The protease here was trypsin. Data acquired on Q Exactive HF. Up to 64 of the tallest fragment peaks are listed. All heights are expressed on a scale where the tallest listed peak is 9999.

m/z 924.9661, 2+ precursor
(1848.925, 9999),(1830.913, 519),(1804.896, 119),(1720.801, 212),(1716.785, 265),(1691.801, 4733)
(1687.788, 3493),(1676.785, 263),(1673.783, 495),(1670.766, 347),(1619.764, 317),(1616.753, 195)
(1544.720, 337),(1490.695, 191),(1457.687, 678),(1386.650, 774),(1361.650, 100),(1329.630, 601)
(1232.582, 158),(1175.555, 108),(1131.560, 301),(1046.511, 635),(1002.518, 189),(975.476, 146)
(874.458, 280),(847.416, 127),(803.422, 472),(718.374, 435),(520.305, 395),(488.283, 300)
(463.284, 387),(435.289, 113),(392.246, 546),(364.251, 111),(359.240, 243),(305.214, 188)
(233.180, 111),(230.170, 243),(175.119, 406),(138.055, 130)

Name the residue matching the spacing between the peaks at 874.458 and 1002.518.
The residue matching the gap of 128.060 is glutamine (Q), residue mass 128.059.

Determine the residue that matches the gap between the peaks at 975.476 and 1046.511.
A residue mass of 71.037, that of alanine (A), matches the observed gap of 71.035.

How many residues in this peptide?
It has 15 residues.

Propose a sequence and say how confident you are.
[TMTpro]-SAGPGEAQETEELAR (prob. 99%)

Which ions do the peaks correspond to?
175.119 y1; 305.214 whole tag; 359.240 y3; 364.251 a1; 392.246 b1; 435.289 a2; 463.284 b2; 488.283 y4; 520.305 b3; 718.374 y6; 803.422 b6; 847.416 y7; 874.458 b7; 975.476 y8; 1002.518 b8; 1046.511 y9; 1131.560 b9; 1175.555 y10; 1232.582 y11; 1329.630 y12; 1361.650 b11; 1386.650 y13; 1457.687 y14; 1490.695 b12; 1848.925 parent

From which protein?
Cadherin EGF LAG seven-pass G-type receptor 2 (Celsr2, Q9QYP2), residues 1443 to 1457.

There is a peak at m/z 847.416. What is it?
m/z: 847.416 | Ion: y7 | Description: the last 7 residues (ETEELAR), charge 1+